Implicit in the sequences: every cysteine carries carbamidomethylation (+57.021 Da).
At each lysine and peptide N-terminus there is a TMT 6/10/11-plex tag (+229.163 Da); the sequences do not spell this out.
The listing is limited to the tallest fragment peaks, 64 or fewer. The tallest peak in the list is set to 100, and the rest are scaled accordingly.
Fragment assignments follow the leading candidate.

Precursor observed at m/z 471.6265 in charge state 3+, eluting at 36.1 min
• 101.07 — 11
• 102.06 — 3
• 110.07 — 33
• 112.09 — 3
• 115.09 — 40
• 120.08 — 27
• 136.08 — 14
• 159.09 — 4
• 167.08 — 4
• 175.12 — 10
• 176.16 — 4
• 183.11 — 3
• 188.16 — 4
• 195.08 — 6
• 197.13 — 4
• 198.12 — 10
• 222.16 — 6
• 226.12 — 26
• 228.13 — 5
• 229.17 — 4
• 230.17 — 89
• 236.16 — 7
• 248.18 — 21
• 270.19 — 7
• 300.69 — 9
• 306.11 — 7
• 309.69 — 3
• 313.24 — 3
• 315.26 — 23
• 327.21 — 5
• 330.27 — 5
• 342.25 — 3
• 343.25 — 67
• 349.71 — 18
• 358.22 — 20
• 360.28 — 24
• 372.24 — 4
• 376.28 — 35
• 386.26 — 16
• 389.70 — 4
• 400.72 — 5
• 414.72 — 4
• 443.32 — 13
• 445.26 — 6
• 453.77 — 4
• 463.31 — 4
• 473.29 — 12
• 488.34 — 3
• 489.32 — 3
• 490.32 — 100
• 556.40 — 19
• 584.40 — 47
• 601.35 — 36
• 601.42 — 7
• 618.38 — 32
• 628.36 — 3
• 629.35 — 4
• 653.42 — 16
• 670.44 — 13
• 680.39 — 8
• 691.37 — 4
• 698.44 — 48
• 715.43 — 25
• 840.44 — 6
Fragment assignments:
376.28  y1 +K
490.32  y2 +N
618.38  y3 +Q
309.69  y3^2
715.43  y4 +P
358.22  y4^2
343.25  b1 +I
584.40  b3 +QI
698.44  b4 +N
473.29  y2-NH3
601.35  y3-NH3
349.71  y4-NH3^2
315.26  a1
443.32  a2
556.40  a3
670.44  a4
198.12  internal-PQ-CO
226.12  internal-PQ
228.13  internal-IN
101.07  Imm-Q
230.17  whole tag
Rank 1: IQINPQNK
Confidence: secure
Elemental formula: C57[13C]8H111N15[15N]2O17
Error: +1.7 ppm
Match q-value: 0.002
Organism: Homo sapiens
Neutral mass: 1411.858 Da
Order taken from the database: Q2-I3

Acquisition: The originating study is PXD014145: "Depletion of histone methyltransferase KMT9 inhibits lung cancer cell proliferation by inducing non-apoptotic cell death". The material is from Homo sapiens. Recorded for this sample: strain: A549; material: cells; time: 3 days after transfection; medium: DMEM with 10% fetal calf serum; mixed conditions: siControl and siKMT9alpha knock-down, 4 replicates each. Digested with trypsin. The peptide ions were fragmented by HCD; the mass spectrometer was Q Exactive.